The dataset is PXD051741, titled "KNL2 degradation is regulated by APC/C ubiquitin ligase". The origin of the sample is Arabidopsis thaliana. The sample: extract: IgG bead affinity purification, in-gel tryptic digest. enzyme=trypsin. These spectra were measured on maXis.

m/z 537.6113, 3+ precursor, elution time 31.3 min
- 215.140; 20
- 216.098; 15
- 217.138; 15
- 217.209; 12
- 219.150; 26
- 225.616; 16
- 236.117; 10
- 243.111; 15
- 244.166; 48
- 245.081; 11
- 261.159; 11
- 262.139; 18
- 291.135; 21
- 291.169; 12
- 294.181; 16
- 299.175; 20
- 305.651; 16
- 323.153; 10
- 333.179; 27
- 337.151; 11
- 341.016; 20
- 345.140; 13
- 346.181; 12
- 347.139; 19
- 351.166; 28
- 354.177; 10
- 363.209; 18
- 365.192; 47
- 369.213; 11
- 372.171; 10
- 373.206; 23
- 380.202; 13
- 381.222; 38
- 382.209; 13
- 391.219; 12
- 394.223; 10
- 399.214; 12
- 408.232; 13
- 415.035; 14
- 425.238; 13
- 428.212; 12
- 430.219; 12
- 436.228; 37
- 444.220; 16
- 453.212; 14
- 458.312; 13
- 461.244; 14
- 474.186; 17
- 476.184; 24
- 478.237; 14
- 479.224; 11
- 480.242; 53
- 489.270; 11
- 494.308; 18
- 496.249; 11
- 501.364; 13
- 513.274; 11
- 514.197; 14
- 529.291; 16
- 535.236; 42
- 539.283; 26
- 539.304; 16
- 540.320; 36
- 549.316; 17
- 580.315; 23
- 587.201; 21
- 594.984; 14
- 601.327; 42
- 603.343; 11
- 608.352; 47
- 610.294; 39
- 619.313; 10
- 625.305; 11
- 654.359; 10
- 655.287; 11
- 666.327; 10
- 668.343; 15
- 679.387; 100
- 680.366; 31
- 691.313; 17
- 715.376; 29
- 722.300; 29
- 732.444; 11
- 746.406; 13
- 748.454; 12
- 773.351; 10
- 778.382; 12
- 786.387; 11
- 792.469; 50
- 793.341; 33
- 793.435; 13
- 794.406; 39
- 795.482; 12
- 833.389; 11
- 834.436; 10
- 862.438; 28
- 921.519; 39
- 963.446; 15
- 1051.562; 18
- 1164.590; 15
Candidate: TLMTNEEIANIHPK, probability 99%
Chemical formula: C69H115N19O23S; Calculated mass: 1609.8134 Da; Precursor error: -0.8 ppm; Explained intensity: 19%; Backbone bonds with an ion: 10 of 13; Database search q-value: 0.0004; Precursor neutral mass: 1609.812 Da; Cleavage: one end was not made by the enzyme; Order not shown by the fragments: T1-L2, N5-E6, P13-K14
What each peak is:
215.140	b2
244.166	y2
346.181	b3
381.222	y3
494.308	y4
608.352	y5
679.387	y6
792.469	y7
921.519	y8
1164.590	y10